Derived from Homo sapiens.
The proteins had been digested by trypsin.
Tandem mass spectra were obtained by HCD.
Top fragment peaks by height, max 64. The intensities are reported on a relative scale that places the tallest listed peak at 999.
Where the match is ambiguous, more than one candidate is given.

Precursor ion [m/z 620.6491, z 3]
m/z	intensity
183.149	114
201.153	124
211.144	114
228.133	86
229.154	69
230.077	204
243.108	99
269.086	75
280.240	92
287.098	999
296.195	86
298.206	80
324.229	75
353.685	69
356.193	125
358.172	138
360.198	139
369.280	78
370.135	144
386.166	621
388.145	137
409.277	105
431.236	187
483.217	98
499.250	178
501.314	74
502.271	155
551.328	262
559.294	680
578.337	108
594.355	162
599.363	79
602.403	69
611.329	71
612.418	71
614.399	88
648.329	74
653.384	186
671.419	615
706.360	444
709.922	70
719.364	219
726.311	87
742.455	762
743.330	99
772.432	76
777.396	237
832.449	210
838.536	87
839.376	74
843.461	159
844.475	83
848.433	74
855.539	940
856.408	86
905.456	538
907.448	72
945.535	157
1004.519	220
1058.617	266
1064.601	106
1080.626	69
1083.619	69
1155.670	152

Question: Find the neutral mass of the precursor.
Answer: 1858.925 Da, calculated as (m/z − 1.00728) × 3.

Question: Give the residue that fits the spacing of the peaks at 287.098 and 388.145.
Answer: Difference 101.047, in line with threonine (T) (residue mass 101.048).

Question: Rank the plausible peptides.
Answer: [+43.0058]-ENTLNQLVGAAFGAAGQR
P(correct): 99%

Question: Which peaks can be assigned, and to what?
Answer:
m/z 287.098: b2
m/z 559.294: y6
m/z 905.456: y10
m/z 706.360: y7
m/z 777.396: y8
m/z 1004.519: y11
m/z 431.236: y4
m/z 502.271: y5
m/z 370.135: b3-H2O
m/z 360.198: y3
m/z 388.145: b3
m/z 356.193: int. LNQ
m/z 743.330: b6
m/z 483.217: b4-H2O
m/z 228.133: int. VGA
m/z 856.408: b7
m/z 269.086: b2-H2O
m/z 848.433: y9
m/z 353.685: y7++

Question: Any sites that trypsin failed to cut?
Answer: The peptide contains none.

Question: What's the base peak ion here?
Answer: Identity of m/z 287.098: b2 - the first 2 residues (EN), charge 1+.

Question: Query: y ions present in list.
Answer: y3, y4, y5, y6, y7, y8, y9, y10 and y11.